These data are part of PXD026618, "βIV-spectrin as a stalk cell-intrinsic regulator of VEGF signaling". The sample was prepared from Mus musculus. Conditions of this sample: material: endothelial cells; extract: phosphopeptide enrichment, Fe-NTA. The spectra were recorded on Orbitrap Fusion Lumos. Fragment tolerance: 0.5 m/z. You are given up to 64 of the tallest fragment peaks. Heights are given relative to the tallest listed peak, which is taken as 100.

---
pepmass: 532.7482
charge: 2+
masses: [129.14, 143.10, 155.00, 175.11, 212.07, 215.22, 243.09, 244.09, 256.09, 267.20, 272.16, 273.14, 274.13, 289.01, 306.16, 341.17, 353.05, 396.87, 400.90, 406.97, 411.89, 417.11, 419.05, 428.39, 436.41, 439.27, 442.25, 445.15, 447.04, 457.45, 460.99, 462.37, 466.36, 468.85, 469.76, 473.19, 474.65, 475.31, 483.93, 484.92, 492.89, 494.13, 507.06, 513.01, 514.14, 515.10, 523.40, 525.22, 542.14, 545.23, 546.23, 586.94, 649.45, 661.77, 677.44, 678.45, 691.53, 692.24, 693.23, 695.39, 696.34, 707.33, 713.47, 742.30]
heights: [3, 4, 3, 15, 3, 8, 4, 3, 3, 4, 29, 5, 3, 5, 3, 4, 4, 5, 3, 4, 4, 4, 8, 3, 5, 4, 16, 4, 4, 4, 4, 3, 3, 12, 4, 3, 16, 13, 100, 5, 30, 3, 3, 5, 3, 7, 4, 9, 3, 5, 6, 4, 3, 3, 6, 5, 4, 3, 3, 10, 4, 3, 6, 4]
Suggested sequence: QAGGQLAS[Phospho]PR (prob. 0.98)
PTMs: phosphorylation on S8 | Precursor mass error: +0.6 ppm | Matched intensity: 43% | Protein: Pulmonary surfactant-associated protein D (Sftpd, P50404) | Position in protein: 282-291 | Species: Mus musculus | Order not fixed by the main ion series: A2-Q5, L6-A7
Peak labels:
ion	m/z
y1	175.11
y2	272.16
y3-H3PO4	341.17
y3	439.27
b5	442.25
y9++	468.85
precursor-H3PO4++	483.93
y5-H3PO4	525.22
b8-H3PO4	695.39
b8-H3PO4 isotope	696.34